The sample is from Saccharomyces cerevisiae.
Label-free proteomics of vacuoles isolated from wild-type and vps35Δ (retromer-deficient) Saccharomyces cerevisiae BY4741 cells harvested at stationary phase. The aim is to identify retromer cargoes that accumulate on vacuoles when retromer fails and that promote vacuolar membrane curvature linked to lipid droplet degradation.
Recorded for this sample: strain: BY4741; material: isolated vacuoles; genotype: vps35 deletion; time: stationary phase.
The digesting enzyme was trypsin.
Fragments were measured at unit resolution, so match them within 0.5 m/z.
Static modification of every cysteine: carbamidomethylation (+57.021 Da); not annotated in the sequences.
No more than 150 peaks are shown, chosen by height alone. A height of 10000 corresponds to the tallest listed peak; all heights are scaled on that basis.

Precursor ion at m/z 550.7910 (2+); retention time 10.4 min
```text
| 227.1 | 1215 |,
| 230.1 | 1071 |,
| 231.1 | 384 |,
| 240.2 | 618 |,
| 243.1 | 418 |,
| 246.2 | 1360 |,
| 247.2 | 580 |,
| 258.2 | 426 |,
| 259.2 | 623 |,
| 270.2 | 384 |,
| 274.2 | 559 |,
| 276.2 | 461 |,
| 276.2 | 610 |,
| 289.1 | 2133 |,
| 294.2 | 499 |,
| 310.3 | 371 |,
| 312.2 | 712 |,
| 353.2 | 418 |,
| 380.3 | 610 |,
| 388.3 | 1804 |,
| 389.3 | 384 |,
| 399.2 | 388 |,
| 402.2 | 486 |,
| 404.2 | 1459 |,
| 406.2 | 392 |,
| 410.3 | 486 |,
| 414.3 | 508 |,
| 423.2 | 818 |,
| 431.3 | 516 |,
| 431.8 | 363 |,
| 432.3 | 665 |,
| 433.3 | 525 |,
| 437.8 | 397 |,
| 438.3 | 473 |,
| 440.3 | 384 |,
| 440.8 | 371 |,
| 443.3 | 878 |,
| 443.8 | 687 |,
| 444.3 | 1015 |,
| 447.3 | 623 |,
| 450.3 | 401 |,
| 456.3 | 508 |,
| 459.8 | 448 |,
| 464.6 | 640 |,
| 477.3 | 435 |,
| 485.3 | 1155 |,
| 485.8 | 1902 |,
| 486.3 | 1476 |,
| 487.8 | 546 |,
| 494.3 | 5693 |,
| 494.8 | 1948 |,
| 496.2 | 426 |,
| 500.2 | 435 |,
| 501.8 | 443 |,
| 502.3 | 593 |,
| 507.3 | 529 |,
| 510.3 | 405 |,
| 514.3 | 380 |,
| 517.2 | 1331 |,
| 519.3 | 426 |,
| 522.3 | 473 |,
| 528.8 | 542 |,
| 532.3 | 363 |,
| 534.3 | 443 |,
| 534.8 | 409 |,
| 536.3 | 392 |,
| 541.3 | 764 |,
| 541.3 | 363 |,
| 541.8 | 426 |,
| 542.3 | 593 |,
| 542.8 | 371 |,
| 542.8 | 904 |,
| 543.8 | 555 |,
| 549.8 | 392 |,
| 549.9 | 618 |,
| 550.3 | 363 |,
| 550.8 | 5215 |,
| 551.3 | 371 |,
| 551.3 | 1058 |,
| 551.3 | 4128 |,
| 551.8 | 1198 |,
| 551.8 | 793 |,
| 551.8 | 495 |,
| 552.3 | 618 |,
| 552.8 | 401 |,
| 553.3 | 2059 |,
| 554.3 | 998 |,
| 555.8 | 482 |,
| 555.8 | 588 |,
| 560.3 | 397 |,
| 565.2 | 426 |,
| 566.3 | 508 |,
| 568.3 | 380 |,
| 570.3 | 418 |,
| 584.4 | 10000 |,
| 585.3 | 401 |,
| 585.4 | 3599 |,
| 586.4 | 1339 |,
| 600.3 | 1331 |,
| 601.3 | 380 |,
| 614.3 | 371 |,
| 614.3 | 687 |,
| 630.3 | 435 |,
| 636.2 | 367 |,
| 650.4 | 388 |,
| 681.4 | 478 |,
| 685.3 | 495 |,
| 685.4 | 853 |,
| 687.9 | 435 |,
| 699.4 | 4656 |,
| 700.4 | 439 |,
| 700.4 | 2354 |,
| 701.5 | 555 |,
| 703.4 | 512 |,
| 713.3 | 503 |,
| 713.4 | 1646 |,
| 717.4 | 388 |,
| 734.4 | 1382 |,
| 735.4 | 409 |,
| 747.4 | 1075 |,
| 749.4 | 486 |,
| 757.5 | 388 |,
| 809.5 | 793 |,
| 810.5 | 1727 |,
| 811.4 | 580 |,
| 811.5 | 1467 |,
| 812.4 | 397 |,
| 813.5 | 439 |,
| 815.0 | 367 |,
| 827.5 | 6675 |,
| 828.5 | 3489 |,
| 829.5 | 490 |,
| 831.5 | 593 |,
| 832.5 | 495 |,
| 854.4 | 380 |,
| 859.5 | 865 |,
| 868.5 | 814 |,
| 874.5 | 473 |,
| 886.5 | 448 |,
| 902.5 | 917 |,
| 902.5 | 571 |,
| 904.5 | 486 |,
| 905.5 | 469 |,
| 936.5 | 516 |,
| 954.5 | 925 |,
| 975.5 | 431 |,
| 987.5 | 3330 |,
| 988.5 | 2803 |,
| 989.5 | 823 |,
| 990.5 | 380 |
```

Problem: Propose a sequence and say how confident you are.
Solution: ICQDPVLQK
Confidence: almost certain, 99%

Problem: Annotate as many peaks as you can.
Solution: 246.2 (a2+); 274.2 (b2+); 388.3 (y3+); 389.3 (y3+ isotope); 402.2 (b3+); 494.3 (y8++); 500.2 (b4-NH3+); 517.2 (b4+); 584.4 (y5+); 585.3 (y5+ isotope); 614.3 (b5+); 681.4 (y6-H2O+); 685.4 (a6+); 699.4 (y6+); 700.4 (y6+ isotope); 713.4 (b6+); 810.5 (y7-NH3+); 811.4 (y7-NH3+ isotope); 827.5 (y7+); 828.5 (y7+ isotope); 936.5 (b8-H2O+); 954.5 (b8+); 987.5 (y8+)

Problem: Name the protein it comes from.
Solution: Vacuolar protein sorting-associated protein 5 (VPS5, Q92331), residues 371 to 379.

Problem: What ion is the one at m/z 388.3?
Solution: At m/z 388.3: y3+, corresponding to the last 3 residues (LQK), charge 1+.